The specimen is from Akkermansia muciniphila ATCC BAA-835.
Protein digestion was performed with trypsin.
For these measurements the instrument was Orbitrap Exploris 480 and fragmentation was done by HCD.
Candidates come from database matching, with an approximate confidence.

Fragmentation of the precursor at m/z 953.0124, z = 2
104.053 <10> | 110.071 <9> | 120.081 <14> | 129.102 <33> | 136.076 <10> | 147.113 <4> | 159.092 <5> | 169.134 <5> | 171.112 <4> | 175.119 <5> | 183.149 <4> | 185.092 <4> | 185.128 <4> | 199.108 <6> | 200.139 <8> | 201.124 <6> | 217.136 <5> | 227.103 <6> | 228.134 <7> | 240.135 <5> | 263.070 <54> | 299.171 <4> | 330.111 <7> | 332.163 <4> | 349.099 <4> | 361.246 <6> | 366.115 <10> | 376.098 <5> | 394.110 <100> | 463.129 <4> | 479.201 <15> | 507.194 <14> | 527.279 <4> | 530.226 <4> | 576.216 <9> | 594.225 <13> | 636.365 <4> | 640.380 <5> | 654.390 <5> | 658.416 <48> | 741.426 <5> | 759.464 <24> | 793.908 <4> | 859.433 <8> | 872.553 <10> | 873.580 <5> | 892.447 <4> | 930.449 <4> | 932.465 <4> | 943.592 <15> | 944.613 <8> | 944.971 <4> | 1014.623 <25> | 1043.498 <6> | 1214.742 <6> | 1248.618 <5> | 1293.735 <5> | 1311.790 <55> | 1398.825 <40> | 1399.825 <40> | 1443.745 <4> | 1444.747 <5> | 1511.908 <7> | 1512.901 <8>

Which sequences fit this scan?
M(ox)DMISPSIAALTPSLTLK
Assignment confidence: 0.98

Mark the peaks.
104.053 [immonium M]; 129.102 [y1-H2O]; 147.113 [y1]; 171.112 [internal TP-CO]; 185.092 [internal SP]; 185.128 [internal IA]; 199.108 [internal TP]; 201.124 [internal IS]; 263.070 [b2]; 330.111 [b3-CH4SO]; 332.163 [internal MIS]; 361.246 [y3]; 366.115 [a3]; 376.098 [b3-H2O]; 394.110 [b3]; 479.201 [a4]; 507.194 [b4]; 530.226 [b5-CH4SO]; 576.216 [b5-H2O]; 594.225 [b5]; 658.416 [y6]; 759.464 [y7]; 872.553 [y8]; 943.592 [y9]; 1014.623 [y10]; 1214.742 [y12]; 1311.790 [y13]; 1398.825 [y14]; 1399.825 [y14 isotope]; 1511.908 [y15]; 1512.901 [y15 isotope]

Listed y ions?
y1, y3, y6, y7, y8, y9, y10, y12, y13, y14 and y15.